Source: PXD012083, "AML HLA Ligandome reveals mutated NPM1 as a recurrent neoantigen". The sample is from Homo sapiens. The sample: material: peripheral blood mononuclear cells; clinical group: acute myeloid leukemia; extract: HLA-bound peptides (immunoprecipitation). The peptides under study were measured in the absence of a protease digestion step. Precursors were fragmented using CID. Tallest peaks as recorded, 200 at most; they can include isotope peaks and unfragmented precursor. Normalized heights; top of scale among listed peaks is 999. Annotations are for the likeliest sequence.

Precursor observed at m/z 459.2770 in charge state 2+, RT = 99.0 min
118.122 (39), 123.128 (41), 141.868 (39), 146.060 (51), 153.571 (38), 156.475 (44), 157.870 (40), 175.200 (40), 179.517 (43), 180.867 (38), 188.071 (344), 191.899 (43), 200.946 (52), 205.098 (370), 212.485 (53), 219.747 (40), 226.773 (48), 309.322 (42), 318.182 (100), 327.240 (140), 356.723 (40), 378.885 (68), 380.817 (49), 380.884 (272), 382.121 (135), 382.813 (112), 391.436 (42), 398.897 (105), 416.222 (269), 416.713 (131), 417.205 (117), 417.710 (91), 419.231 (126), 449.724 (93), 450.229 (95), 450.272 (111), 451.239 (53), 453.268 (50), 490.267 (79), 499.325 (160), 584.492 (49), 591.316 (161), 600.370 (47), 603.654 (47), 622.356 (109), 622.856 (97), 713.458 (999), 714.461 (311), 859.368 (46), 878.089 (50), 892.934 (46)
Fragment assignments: {"205.098": "y1", "318.182": "y2", "327.240": "b3", "419.231": "y3", "450.272": "precursor-H2O++", "490.267": "y4", "499.325": "b5", "591.316": "y5", "600.370": "b6", "713.458": "b7", "714.461": "b7 M+1"}
Potential peptides:
1. KVVTATLW: confident
PTMs: none; Cleavages seen: 5 of 7; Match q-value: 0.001; Species: Homo sapiens; Observed mass: 916.539 Da; Order taken from the database: K1-V3